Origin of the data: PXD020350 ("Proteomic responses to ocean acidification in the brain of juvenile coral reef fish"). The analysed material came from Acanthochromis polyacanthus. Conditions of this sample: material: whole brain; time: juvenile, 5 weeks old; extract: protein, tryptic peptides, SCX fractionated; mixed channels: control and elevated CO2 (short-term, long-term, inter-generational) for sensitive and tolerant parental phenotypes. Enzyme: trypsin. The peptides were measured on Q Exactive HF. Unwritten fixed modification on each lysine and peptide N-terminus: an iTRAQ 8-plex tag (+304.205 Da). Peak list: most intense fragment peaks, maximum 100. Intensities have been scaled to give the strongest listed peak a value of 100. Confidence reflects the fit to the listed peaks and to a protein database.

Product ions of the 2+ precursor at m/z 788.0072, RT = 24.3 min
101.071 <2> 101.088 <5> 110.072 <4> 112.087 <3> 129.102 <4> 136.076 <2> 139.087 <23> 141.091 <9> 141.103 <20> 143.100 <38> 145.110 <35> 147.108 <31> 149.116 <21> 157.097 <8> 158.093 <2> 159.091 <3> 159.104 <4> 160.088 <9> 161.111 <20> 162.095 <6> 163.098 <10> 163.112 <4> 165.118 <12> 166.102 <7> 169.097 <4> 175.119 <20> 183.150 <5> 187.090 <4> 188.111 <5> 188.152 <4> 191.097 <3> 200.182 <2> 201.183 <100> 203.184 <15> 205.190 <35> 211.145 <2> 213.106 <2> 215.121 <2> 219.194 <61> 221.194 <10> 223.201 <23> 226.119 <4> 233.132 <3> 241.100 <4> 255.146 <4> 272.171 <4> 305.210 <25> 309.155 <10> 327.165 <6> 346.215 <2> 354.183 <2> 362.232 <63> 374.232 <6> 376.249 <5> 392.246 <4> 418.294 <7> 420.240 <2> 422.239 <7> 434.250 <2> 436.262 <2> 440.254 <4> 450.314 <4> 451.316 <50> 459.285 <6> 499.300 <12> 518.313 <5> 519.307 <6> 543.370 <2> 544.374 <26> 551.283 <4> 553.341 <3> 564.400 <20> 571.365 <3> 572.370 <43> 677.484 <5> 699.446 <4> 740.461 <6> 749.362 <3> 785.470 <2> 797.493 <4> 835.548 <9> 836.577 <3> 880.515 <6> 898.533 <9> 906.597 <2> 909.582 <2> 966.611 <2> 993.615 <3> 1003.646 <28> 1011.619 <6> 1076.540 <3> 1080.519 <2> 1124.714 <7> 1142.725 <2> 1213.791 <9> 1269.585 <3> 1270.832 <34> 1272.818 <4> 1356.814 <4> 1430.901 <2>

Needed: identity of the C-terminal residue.
Lysine, written K.

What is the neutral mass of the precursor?
A neutral mass of 1574.000 Da follows from (m/z − 1.00728) × 2.

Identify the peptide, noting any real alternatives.
#1 GPLPAGTILK [99%]

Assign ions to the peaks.
226.119 → int PAG
327.165 → int PAGT
362.232 → b1
440.254 → int PAGTI
451.316 → y1
459.285 → b2
544.374 → a3
564.400 → y2
572.370 → b3
677.484 → y3
740.461 → b5
797.493 → b6
835.548 → y5
880.515 → b7-H2O
898.533 → b7
906.597 → y6
993.615 → b8-H2O
1003.646 → y7
1011.619 → b8
1124.714 → b9
1213.791 → y9

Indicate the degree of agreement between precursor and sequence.
The theoretical m/z is 788.0081, which gives an error of -1.2 ppm.

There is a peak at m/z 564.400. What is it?
m/z 564.400 is due to y2, that is, the last 2 residues (LK), charge 1+.

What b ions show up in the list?
b1, b2, b3, b5, b6, b7, b8 and b9.